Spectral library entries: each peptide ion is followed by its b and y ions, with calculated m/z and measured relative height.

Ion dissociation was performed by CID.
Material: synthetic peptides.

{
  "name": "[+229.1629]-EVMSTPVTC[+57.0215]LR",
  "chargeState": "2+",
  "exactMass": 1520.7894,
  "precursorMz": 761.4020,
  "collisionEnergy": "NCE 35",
  "mz_values": [288.203, 359.213, 373.205, 448.234, 458.281, 532.765, 549.281, 582.299, 589.322, 648.350, 676.354, 745.403, 777.401, 846.450, 874.454, 933.482, 973.523, 1064.523, 1074.570, 1163.591, 1234.601, 1347.685],
  "intensity_values": [3, 100, 1, 19, 59, 15, 12, 57, 56, 18, 31, 98, 52, 24, 5, 61, 23, 74, 18, 97, 7, 17],
  "label": ["y2", "b1", "y6++", "y3", "b2", "y9++", "y4", "y10++", "b3", "y5", "b4", "y6", "b5", "y7", "b6", "y8", "b7", "y9", "b8", "y10", "b9", "b10"]
}

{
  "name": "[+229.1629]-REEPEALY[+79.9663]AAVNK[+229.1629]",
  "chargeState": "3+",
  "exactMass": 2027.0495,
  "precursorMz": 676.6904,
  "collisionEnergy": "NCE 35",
  "mz_values": [258.161, 322.682, 330.716, 371.208, 376.276, 386.271, 435.730, 471.248, 487.749, 490.319, 515.314, 527.790, 544.291, 579.810, 589.387, 644.357, 649.305, 660.424, 684.824, 692.857, 720.342, 731.461, 741.409, 757.379, 769.876, 826.898, 870.452, 941.489, 974.491, 1054.573, 1087.575, 1158.612, 1297.603, 1368.640, 1384.708, 1439.677],
  "intensity_values": [2, 13, 1, 4, 21, 7, 35, 45, 1, 78, 11, 85, 2, 1, 63, 100, 69, 39, 52, 16, 80, 38, 2, 3, 54, 23, 8, 11, 23, 4, 14, 7, 1, 1, 3, 2],
  "label": ["b2++", "b3++", "y4++", "b4++", "y1", "b1", "b5++", "b6++", "y6++", "y2", "b2", "b7++", "y7++", "y8++", "y3", "b3", "b8++", "y4", "b9++", "y10++", "b10++", "y5", "b4", "y11++", "b11++", "b12++", "b5", "b6", "y6", "b7", "y7", "y8", "b8", "b9", "y10", "b10"]
}

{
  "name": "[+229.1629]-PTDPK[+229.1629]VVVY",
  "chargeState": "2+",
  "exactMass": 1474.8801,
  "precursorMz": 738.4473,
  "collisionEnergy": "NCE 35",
  "mz_values": [428.271, 499.308, 543.298, 548.842, 598.376, 647.910, 933.597, 1048.624],
  "intensity_values": [2, 5, 100, 11, 56, 68, 77, 2],
  "label": ["b2", "b5++", "b3", "b6++", "b7++", "b8++", "y6", "y7"]
}

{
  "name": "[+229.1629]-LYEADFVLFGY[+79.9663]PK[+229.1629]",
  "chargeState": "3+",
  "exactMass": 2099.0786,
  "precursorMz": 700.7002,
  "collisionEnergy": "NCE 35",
  "mz_values": [343.254, 358.683, 376.276, 387.193, 460.728, 473.328, 506.318, 517.270, 566.804, 635.360, 640.338, 716.358, 733.370, 773.380, 797.891, 821.424, 879.423, 920.448, 968.493, 1033.532, 1067.561, 1180.645, 1327.714],
  "intensity_values": [11, 1, 23, 6, 24, 100, 1, 12, 9, 9, 6, 14, 4, 46, 1, 3, 1, 16, 8, 3, 22, 31, 14],
  "label": ["b1", "y3++", "y1", "y4++", "y5++", "y2", "b2", "y6++", "y7++", "b3", "y8++", "y3", "y10++", "y4", "y11++", "b5", "y12++", "y5", "b6", "y6", "b7", "b8", "b9"]
}

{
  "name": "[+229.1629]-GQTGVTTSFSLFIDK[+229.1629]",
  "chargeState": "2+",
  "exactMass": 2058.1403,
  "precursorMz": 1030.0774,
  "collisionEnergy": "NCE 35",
  "mz_values": [287.192, 376.276, 415.250, 491.303, 516.298, 549.823, 573.319, 593.339, 604.387, 643.863, 672.388, 694.387, 743.921, 751.455, 772.432, 773.435, 822.956, 864.539, 874.483, 886.985, 951.571, 961.515, 1098.640, 1108.584, 1185.672, 1195.616, 1286.719, 1308.700, 1387.767, 1455.768, 1486.835, 1543.857, 1568.852, 1644.905, 1683.879, 1772.963],
  "intensity_values": [1, 100, 18, 28, 15, 1, 40, 3, 19, 15, 47, 1, 2, 39, 6, 34, 2, 18, 24, 39, 48, 33, 23, 23, 29, 25, 33, 20, 45, 28, 8, 18, 22, 10, 97, 3],
  "label": ["b1", "y1", "b2", "y2", "b3", "y7++", "b4", "y8++", "y3", "y9++", "b5", "y10++", "y11++", "y4", "y12++", "b6", "y13++", "y5", "b7", "y14++", "y6", "b8", "y7", "b9", "y8", "b10", "y9", "b11", "y10", "b12", "y11", "y12", "b13", "y13", "b14", "y14"]
}

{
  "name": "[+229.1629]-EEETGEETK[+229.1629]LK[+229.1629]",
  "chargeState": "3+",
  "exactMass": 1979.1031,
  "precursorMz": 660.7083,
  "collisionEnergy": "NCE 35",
  "mz_values": [359.213, 376.276, 423.812, 474.336, 488.255, 489.360, 538.858, 603.379, 617.298, 631.890, 682.414, 718.346, 746.383, 775.367, 802.925, 811.456, 846.618, 904.410, 947.665, 1033.452, 1134.500, 1262.772],
  "intensity_values": [19, 48, 16, 100, 39, 42, 45, 13, 42, 35, 71, 13, 97, 13, 55, 94, 6, 100, 6, 29, 6, 3],
  "label": ["b1", "y1", "y3++", "y4++", "b2", "y2", "y5++", "y6++", "b3", "y7++", "y8++", "b4", "b9++", "b5", "b10++", "y10++", "y3", "b6", "y4", "b7", "b8", "y7"]
}

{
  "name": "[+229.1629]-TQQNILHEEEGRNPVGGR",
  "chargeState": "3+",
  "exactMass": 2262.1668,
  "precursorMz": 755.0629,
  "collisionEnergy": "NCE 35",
  "mz_values": [232.140, 289.162, 300.167, 331.218, 378.217, 388.230, 406.728, 459.276, 471.249, 485.283, 532.806, 535.771, 587.335, 597.327, 599.326, 600.292, 661.849, 668.821, 701.378, 725.363, 726.370, 781.905, 812.449, 814.462, 832.931, 838.927, 889.953, 902.956, 927.546, 941.491, 966.985, 988.013, 1016.524, 1045.035, 1064.605, 1193.648, 1322.690, 1336.635, 1451.733],
  "intensity_values": [5, 7, 7, 16, 7, 7, 75, 25, 77, 64, 43, 68, 14, 25, 32, 27, 27, 52, 100, 82, 41, 23, 34, 52, 43, 14, 36, 11, 80, 7, 23, 23, 14, 68, 20, 23, 11, 9, 16],
  "label": ["y2", "y3", "y6++", "b1", "y7++", "y4", "y8++", "b2", "y9++", "y5", "b7++", "y10++", "b3", "b8++", "y6", "y11++", "b9++", "y12++", "b4", "y13++", "b10++", "y14++", "y8", "b5", "b12++", "y15++", "b13++", "y16++", "b6", "y9", "y17++", "b15++", "b16++", "b17++", "b7", "b8", "b9", "y12", "b10"]
}

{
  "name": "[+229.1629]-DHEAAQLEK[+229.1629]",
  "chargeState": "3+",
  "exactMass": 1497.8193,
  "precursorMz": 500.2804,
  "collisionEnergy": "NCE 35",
  "mz_values": [241.632, 306.153, 309.705, 341.672, 345.197, 373.734, 376.276, 377.190, 409.253, 441.219, 444.771, 482.256, 505.318, 509.293, 562.283, 577.822, 611.299, 618.402, 682.336, 746.461, 753.373, 817.498, 881.431],
  "intensity_values": [1, 8, 2, 33, 2, 5, 41, 37, 3, 100, 2, 20, 36, 1, 28, 1, 6, 48, 10, 7, 17, 3, 3],
  "label": ["b2++", "b3++", "y3++", "b4++", "b1", "y4++", "y1", "b5++", "y5++", "b6++", "y6++", "b2", "y2", "y7++", "b8++", "y8++", "b3", "y3", "b4", "y4", "b5", "y5", "b6"]
}

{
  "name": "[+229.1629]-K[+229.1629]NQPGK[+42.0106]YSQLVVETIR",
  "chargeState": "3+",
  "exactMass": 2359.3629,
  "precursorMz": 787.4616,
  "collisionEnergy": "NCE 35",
  "mz_values": [288.203, 294.218, 351.239, 389.251, 415.261, 463.795, 492.306, 518.293, 577.358, 587.428, 617.362, 658.890, 689.390, 701.471, 702.406, 716.430, 717.901, 766.435, 822.977, 829.514, 830.457, 872.512, 887.478, 922.046, 957.573, 983.604, 986.567, 1037.091, 1044.605, 1093.633, 1153.709, 1207.668, 1316.773, 1377.774, 1403.805, 1434.795, 1531.863],
  "intensity_values": [1, 2, 7, 16, 33, 6, 10, 12, 47, 8, 26, 62, 3, 13, 31, 35, 15, 100, 62, 55, 28, 58, 1, 26, 17, 5, 26, 8, 37, 6, 5, 29, 1, 3, 1, 3, 12],
  "label": ["y2", "b1++", "b2++", "y3", "y7++", "b4++", "b5++", "y4", "b6++", "b1", "y5", "b7++", "y11++", "b2", "b8++", "y6", "y12++", "b9++", "b10++", "y7", "y14++", "b11++", "y15++", "b12++", "y8", "b5", "b13++", "b14++", "y9", "b15++", "b6", "y10", "b7", "y11", "b8", "y12", "b9"]
}

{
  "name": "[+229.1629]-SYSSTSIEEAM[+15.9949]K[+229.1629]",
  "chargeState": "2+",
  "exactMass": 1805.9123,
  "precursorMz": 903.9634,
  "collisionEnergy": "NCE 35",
  "mz_values": [317.202, 376.276, 480.266, 483.262, 523.311, 526.778, 567.298, 577.302, 594.348, 620.818, 654.330, 723.391, 745.866, 755.377, 842.409, 852.433, 955.493, 965.518, 1052.550, 1084.536, 1153.597, 1213.579, 1240.629, 1284.616, 1327.661, 1431.651, 1490.725],
  "intensity_values": [17, 68, 17, 4, 13, 1, 18, 2, 24, 14, 27, 37, 17, 36, 100, 57, 33, 20, 32, 42, 21, 67, 17, 30, 17, 14, 11],
  "label": ["b1", "y1", "b2", "y6++", "y2", "y7++", "b3", "y8++", "y3", "y9++", "b4", "y4", "y11++", "b5", "b6", "y5", "b7", "y6", "y7", "b8", "y8", "b9", "y9", "b10", "y10", "b11", "y11"]
}

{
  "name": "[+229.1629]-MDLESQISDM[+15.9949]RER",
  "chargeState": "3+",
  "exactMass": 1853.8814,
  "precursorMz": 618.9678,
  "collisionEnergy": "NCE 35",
  "mz_values": [304.162, 476.238, 569.269, 589.322, 690.333, 718.364, 809.357, 840.892, 933.455, 1248.598],
  "intensity_values": [67, 50, 100, 33, 67, 67, 67, 50, 33, 50],
  "label": ["y2", "b2", "y9++", "b3", "y11++", "b4", "y6", "b12++", "b6", "b9"]
}